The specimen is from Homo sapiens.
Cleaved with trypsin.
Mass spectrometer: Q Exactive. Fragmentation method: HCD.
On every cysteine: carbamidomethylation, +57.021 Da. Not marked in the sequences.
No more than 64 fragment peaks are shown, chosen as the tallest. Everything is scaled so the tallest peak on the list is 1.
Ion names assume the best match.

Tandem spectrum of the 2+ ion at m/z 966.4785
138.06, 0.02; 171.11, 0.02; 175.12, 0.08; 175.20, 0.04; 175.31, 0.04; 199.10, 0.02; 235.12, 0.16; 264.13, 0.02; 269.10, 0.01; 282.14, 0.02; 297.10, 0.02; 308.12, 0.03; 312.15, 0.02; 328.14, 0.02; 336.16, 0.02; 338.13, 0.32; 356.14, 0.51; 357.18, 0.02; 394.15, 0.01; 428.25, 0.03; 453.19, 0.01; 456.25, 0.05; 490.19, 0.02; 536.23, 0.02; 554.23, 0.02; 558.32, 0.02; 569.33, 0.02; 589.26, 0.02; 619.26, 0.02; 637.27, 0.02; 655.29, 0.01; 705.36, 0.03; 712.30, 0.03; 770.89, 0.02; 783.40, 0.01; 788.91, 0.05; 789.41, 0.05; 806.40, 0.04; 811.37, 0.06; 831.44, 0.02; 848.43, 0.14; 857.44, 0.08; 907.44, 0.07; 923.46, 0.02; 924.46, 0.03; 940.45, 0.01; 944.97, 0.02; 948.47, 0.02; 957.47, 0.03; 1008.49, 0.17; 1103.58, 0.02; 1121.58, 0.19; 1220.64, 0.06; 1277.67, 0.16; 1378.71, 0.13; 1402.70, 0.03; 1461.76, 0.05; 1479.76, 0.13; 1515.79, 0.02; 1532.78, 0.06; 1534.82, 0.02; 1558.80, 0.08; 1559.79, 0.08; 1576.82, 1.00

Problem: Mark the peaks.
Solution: 175.12 -> y1 +R, 705.36 -> y6, 806.40 -> y7 +T, 907.44 -> y8 +T, 1008.49 -> y9 +T, 1121.58 -> y10 +I, 1220.64 -> y11 +V, 1277.67 -> y12 +G, 1378.71 -> y13 +T, 1479.76 -> y14 +T, 1576.82 -> y15 +P, 788.91 -> y15++, 857.44 -> y16++ +H, 356.14 -> b3 +SMH, 453.19 -> b4 +P, 554.23 -> b5 +T, 655.29 -> b6 +T, 712.30 -> b7 +G, 811.37 -> b8 +V, 924.46 -> b9 +I, 1461.76 -> y14-H2O, 1558.80 -> y15-H2O, 1559.79 -> y15-NH3, 848.43 -> y16-H2O++, 338.13 -> b3-H2O, 536.23 -> b5-H2O, 637.27 -> b6-H2O, 328.14 -> a3, 957.47 -> precursor-H2O++, 171.11 -> PT-CO internal, 199.10 -> PT internal, 235.12 -> HP internal, 269.10 -> MH internal, 357.18 -> QLD internal, 456.25 -> PTTGV internal, 569.33 -> PTTGVI internal, 789.41 -> y15++ M+1

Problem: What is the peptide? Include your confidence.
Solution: SMHPTTGVITTTSSQLDR
Confidence: confident
Runners-up: none

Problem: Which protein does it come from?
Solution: Desmocollin-2 (DSC2, Q02487), residues 296 to 313.

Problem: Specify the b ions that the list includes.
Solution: b3, b4, b5, b6, b7, b8 and b9.

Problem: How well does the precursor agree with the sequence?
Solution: The mass error is +0.3 ppm, as the calculated m/z is 966.4782.

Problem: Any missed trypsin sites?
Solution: Missed cleavages: none.